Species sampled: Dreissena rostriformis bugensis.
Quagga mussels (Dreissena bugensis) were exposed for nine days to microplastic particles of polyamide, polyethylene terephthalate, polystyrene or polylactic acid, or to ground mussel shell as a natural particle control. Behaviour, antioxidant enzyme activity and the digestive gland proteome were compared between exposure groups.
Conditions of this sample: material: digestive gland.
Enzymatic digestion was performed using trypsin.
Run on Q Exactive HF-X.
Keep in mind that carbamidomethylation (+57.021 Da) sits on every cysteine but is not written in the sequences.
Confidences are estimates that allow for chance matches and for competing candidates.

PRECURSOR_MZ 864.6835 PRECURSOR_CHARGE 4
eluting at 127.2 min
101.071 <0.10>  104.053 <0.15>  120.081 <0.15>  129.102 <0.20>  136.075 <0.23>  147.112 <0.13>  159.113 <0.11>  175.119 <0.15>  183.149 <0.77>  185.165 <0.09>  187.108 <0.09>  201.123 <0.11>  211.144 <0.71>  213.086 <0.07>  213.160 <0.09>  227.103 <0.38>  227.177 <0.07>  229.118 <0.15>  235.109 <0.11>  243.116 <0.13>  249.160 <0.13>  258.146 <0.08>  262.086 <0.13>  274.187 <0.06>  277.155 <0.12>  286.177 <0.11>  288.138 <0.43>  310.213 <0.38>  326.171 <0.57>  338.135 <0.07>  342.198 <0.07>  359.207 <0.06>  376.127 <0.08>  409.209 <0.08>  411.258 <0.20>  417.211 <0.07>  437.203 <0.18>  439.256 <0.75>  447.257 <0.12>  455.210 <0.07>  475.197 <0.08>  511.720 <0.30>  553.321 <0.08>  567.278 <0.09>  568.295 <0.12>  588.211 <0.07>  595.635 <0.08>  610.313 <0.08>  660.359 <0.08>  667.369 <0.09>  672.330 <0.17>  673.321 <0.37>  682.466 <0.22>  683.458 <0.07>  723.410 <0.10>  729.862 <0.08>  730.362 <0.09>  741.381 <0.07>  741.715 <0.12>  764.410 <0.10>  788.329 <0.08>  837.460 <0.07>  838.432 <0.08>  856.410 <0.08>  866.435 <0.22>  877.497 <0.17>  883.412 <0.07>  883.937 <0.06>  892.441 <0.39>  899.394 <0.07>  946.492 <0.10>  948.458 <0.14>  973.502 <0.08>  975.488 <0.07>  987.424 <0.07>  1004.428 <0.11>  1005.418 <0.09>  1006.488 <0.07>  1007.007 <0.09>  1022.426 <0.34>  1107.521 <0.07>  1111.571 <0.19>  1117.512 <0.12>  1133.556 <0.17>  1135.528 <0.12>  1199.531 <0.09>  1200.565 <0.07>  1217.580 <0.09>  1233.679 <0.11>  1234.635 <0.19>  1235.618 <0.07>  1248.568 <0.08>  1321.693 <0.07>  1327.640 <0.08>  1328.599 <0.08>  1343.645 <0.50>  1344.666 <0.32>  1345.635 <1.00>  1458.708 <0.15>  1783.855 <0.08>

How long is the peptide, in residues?
31 amino acid residues.

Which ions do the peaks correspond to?
y1 +K = 147.11, y4 +TAQ = 447.26, y5 +Y = 610.31, y6 +L = 723.41, y7 +D = 838.43, y8 +H = 975.49, y10 +GT = 1133.56, y10^2 = 567.28, y11 +D = 1248.57, y12 +P = 1345.64, y12^2 = 673.32, y13 +L = 1458.71, y13^2 = 729.86, y16 +PEV = 1783.86, y16^2 = 892.44, y18^2 +VE = 1006.49, y20^2 +PI = 1111.57, y20^3 = 741.38, b2 +YA = 235.11, b9 = 1022.43, b10 +L = 1135.53, y1-H2O = 129.10, y2-NH3 = 258.15, y12-H2O = 1327.64, y12-NH3 = 1328.60, y16-NH3^2 = 883.94, y17-NH3^2 = 948.46, b4-H2O = 417.21, b9-H2O = 1004.43, b9-NH3 = 1005.42, b10-H2O = 1117.51, b11-NH3 = 1217.58, a10 = 1107.52, int LVP = 310.21, int VEP = 326.17, int PIVE = 439.26, int VEPE = 455.21, imm Q = 101.07, imm Y = 136.08, y13^2 isotope = 730.36, y20^3 isotope = 741.72

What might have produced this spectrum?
{"YASICQQNGLVPIVEPEVLPDGTHDLYTAQK": "secure"}

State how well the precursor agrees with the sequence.
From the calculated m/z, 864.6842, an error of -0.9 ppm follows.

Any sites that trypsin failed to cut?
Missed cleavages: none.

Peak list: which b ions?
b2, b9 and b10.

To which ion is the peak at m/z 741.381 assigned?
That peak, m/z 741.381, is y20^3: the last 20 residues (PIVEPEVLPDGTHDLYTAQK), charge 3+.